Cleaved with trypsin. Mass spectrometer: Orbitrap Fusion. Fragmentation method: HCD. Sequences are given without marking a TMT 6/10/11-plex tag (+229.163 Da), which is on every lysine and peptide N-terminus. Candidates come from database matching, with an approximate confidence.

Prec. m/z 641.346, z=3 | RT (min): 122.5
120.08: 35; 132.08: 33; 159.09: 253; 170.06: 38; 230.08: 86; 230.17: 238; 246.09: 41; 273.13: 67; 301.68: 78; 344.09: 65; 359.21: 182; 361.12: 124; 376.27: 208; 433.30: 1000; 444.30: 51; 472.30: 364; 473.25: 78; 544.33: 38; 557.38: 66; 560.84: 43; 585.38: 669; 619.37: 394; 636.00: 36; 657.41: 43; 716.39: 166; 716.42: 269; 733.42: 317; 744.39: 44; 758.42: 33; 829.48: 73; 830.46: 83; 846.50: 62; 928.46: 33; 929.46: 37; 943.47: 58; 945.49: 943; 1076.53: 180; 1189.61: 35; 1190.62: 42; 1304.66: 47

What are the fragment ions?
  433.30 y2
  945.49 b6
  585.38 b3
  619.37 y3
  472.30 b2
  733.42 y4
  716.42 b4
  159.09 immonium W
  230.17 cleaved tag
  376.27 y1
  359.21 b1
  1076.53 b7
  716.39 y4-NH3
  361.12 internal-MND
  230.08 internal-ND
  830.46 b5
  301.68 y3-NH3^2+
  829.48 y5-NH3
  557.38 a3
  846.50 y5
  444.30 a2
  1190.62 b8 isotope
  246.09 internal-MN
  929.46 b6-NH3 isotope
  1189.61 b8
  928.46 b6-NH3

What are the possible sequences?
ELIMNDMLNWGK (near certain)

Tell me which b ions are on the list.
b1, b2, b3, b4, b5, b6, b7 and b8.

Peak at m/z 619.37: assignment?
What appears at m/z 619.37 is y3, namely the last 3 residues (WGK), charge 1+.

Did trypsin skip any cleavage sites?
Count: 0.